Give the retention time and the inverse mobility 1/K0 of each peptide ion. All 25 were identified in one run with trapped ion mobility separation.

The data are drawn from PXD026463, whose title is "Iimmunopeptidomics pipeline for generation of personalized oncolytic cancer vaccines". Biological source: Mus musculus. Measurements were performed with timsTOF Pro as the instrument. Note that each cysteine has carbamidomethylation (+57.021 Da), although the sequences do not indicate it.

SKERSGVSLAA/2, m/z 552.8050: 8.6 min, 1/K0 0.888
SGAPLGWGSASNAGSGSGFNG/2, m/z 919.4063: 22.0 min, 1/K0 1.117
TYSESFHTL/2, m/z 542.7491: 16.2 min, 1/K0 0.887
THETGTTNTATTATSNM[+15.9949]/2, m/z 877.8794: 3.7 min, 1/K0 1.106
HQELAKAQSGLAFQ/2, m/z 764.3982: 14.4 min, 1/K0 1.050
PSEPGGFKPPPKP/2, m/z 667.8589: 13.1 min, 1/K0 0.995
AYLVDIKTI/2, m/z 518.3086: 22.8 min, 1/K0 0.871
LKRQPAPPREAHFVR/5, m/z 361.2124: 9.3 min, 1/K0 0.743
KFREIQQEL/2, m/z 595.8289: 13.6 min, 1/K0 0.937
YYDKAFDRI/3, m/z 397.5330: 15.5 min, 1/K0 0.784
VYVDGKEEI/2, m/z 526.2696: 14.3 min, 1/K0 0.888
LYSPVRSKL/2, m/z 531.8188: 12.9 min, 1/K0 0.933
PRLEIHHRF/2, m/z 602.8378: 10.9 min, 1/K0 0.952
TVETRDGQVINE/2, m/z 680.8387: 11.9 min, 1/K0 0.970
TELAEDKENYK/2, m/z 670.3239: 9.7 min, 1/K0 0.969
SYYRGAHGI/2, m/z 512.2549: 9.9 min, 1/K0 0.883
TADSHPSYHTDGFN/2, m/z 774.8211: 11.2 min, 1/K0 1.030
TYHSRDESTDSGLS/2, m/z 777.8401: 8.8 min, 1/K0 1.015
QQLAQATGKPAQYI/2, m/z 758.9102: 16.1 min, 1/K0 1.049
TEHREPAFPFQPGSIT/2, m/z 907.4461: 21.0 min, 1/K0 1.121
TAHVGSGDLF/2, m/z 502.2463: 17.1 min, 1/K0 0.842
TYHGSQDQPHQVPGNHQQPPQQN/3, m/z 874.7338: 9.3 min, 1/K0 0.959
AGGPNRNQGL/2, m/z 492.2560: 0.2 min, 1/K0 0.821
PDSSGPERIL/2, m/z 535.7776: 15.5 min, 1/K0 0.862
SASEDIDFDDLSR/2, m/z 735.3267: 20.0 min, 1/K0 1.015